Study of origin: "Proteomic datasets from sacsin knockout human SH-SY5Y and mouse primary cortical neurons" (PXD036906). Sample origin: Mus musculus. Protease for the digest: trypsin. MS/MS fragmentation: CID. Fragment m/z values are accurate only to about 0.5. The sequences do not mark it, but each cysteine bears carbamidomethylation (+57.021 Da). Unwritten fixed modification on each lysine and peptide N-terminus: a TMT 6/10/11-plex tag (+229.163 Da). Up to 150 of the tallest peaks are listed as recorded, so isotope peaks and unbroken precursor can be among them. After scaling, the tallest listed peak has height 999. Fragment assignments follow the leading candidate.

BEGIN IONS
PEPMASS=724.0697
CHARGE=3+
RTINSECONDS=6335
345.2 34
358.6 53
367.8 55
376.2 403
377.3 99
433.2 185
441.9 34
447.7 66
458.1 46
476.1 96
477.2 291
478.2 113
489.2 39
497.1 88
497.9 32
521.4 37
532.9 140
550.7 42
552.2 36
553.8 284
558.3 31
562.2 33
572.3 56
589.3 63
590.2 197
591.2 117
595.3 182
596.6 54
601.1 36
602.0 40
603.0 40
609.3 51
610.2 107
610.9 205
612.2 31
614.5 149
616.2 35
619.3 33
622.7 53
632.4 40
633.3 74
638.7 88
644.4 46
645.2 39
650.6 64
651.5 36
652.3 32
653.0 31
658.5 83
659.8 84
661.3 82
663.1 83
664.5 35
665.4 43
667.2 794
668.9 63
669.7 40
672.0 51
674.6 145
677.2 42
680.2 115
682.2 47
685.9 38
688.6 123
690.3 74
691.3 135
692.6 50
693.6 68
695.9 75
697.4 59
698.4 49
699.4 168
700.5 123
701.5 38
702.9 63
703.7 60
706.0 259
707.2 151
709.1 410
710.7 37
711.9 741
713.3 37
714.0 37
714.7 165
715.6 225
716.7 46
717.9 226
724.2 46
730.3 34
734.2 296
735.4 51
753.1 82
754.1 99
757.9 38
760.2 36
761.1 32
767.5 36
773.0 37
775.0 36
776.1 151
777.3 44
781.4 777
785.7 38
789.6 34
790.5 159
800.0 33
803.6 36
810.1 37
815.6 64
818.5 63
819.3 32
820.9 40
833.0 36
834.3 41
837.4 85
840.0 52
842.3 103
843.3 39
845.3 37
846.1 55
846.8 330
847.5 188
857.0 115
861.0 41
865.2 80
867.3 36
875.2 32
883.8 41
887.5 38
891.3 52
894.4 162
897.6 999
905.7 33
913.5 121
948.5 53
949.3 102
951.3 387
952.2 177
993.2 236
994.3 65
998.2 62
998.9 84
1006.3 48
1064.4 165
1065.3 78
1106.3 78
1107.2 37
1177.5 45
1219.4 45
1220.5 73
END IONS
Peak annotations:
458.1,y4
476.1,y9(2+)
532.9,y10(2+)
562.2,b3
595.3,y5
610.2,b9(2+)
638.7,b10(2+)
663.1,b4
667.2,b11(2+)
734.2,b5
735.4,b5+i
754.1,y14(2+)
837.4,y7
857.0,b14(2+)
865.2,b6
894.4,y8
913.5,b15(2+)
949.3,b16(2+)
951.3,y9
952.2,y9+i
993.2,b7
994.3,b7+i
1064.4,y10
1065.3,y10+i
1177.5,y11
Suggested sequence: NFATAMQILGGLEHLAVR, probability 99%
Elemental formula: C94[13C]4H161N26[15N]O26S; Calculated mass: 2169.1931 Da; Precursor mass error: -2.7 ppm; Explained intensity: 24%; Cleavages seen: 13 of 17; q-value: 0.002; Observed mass: 2169.187 Da